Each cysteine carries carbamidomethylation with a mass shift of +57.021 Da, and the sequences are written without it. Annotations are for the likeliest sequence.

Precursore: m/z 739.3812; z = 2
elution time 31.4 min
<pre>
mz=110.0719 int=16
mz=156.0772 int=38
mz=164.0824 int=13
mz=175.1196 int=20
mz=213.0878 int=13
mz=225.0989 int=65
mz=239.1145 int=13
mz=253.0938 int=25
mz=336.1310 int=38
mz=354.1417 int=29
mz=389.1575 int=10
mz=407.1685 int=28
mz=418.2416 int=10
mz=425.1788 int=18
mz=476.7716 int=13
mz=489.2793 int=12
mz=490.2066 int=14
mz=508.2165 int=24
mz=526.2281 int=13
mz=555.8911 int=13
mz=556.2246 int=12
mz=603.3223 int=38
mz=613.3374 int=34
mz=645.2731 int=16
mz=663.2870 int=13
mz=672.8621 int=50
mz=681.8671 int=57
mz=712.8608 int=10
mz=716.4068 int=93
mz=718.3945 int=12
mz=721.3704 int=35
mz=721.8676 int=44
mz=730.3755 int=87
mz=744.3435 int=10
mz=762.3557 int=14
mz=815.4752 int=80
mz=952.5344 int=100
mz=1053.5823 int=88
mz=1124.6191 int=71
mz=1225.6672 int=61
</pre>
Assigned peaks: immonium H 110.0719 | y_1 175.1196 | a_2 225.0989 | internal HT 239.1145 | b_2 253.0938 | b_3-H2O 336.1310 | b_3 354.1417 | b_4-H2O 407.1685 | y_4 418.2416 | b_4 425.1788 | y_9(2+) 476.7716 | y_5 489.2793 | b_5-H2O 508.2165 | b_5 526.2281 | y_6 603.3223 | y_12(2+) 613.3374 | b_6-H2O 645.2731 | b_6 663.2870 | y_13-H2O(2+) 672.8621 | y_13(2+) 681.8671 | y_7 716.4068 | p-H2O(2+) 730.3755 | b_7-H2O 744.3435 | b_7 762.3557 | y_8 815.4752 | y_9 952.5344 | y_10 1053.5823 | y_11 1124.6191 | y_12 1225.6672
Likeliest peptide: N[Deamidated]HTATHVINAAATR 99%
Elemental formula: C61H100N22O21 | Bond coverage: 11 of 13 | From protein: Alanine--tRNA ligase (alaS, P61710) | Position in protein: 595-608 | Taxon: Methanococcus maripaludis | Precursor neutral mass: 1476.748 Da | Residues whose order the peaks leave open: A11-T13

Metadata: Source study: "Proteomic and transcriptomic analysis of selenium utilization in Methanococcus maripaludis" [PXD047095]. The sample was sourced from Methanococcus maripaludis. Conditions of this sample: strain: JJ (DSM 2067); genome: CP026606; material: cells; medium: McSe medium. Proteins were cut into peptides with trypsin. MS/MS on Q Exactive, fragmentation by HCD.